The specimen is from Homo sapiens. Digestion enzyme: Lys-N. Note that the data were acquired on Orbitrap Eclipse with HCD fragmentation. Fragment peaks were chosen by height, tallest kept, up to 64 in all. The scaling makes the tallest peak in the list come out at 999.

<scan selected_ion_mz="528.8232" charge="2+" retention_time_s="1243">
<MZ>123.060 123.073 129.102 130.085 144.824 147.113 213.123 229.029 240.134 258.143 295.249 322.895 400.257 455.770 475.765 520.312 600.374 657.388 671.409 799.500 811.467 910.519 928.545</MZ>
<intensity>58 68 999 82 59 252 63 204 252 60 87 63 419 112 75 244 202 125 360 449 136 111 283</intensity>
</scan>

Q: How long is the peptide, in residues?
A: 10 residues.

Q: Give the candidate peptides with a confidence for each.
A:
#1 KEKASLPGVK [0.99]

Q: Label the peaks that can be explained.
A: 147.113 -> y1, 400.257 -> y4, 600.374 -> y6, 671.409 -> y7, 799.500 -> y8, 928.545 -> y9, 258.143 -> b2, 657.388 -> b6, 811.467 -> b8, 910.519 -> b9, 455.770 -> b9^2+, 129.102 -> y1-H2O, 130.085 -> y1-NH3, 240.134 -> b2-H2O, 520.312 -> precursor-NH3^2+

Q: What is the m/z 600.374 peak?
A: Assignment for m/z 600.374: y6, i.e. the last 6 residues (SLPGVK), charge 1+.

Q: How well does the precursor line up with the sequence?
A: Against the calculated m/z of 528.8242, the error is -1.9 ppm.